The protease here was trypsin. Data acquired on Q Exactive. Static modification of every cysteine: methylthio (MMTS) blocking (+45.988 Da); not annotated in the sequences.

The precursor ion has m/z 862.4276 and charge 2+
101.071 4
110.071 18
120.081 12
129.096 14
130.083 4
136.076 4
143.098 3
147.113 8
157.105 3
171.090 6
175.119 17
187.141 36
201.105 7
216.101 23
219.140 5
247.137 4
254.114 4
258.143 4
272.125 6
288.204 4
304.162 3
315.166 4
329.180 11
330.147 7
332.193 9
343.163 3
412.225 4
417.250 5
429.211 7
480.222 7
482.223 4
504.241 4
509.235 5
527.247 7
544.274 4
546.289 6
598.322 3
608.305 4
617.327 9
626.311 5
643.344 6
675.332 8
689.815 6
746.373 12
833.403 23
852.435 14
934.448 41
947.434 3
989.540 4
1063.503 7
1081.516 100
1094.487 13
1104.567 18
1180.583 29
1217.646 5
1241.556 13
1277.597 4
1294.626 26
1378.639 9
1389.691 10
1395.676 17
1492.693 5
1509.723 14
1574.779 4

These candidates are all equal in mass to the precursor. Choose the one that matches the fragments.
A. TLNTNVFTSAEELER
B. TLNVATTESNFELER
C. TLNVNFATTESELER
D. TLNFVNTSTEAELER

Answer: A, TLNTNVFTSAEELER. For the b and y ions, the match counts are 16 for A, 7 for B, 7 for C and 10 for D.

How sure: 99%
Peak annotations: 175.119 (y(1)), 304.162 (y(2)), 417.250 (y(3)), 546.289 (y(4)), 675.332 (y(5)), 746.373 (y(6)), 833.403 (y(7)), 934.448 (y(8)), 1081.516 (y(9)), 1180.583 (y(10)), 1294.626 (y(11)), 1395.676 (y(12)), 1509.723 (y(13)), 329.180 (b(3)), 544.274 (b(5)), 643.344 (b(6)), 1063.503 (y(9)-H2O), 1277.597 (y(11)-NH3), 1378.639 (y(12)-NH3), 1492.693 (y(13)-NH3), 412.225 (b(4)-H2O), 527.247 (b(5)-NH3), 626.311 (b(6)-NH3), 187.141 (a(2)), 315.166 (int(TNV)), 429.211 (int(NTNV)), 120.081 (F immonium)